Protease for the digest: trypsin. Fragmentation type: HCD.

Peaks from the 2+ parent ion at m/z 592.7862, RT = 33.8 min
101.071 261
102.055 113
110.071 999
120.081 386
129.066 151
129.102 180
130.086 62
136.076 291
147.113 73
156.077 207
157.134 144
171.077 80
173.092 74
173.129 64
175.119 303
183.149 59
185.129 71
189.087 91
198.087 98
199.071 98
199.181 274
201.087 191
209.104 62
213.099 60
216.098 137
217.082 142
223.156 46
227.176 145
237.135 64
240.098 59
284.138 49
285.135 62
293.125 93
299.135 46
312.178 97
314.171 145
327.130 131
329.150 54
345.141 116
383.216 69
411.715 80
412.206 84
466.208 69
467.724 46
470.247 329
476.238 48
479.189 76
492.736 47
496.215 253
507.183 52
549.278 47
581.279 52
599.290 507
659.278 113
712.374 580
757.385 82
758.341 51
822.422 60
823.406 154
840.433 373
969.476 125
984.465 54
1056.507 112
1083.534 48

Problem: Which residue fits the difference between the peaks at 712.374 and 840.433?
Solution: The gap comes to 128.059. The residue that fits is glutamine (Q), residue mass 128.059.

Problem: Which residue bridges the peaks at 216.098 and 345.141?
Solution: Here the gap is 129.043, a match for glutamate (E) with its residue mass of 129.043.

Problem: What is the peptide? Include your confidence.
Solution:
1. GASEQLESAHR (prob. 99%)

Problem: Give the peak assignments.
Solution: 175.12 is y1, 312.18 is y2, 383.22 is y3, 470.25 is y4, 599.29 is y5, 712.37 is y6, 840.43 is y7, 969.48 is y8, 1056.51 is y9, 129.07 is b2, 216.10 is b3, 345.14 is b4, 581.28 is y5-H2O, 822.42 is y7-H2O, 823.41 is y7-NH3, 411.72 is y7-H2O(2+), 412.21 is y7-NH3(2+), 476.24 is y8-H2O(2+), 198.09 is b3-H2O, 327.13 is b4-H2O, 101.07 is a2, 189.09 is internal SE-CO, 199.07 is internal SE-H2O, 209.10 is internal AH, 217.08 is internal SE, 102.06 is imm E, 110.07 is imm H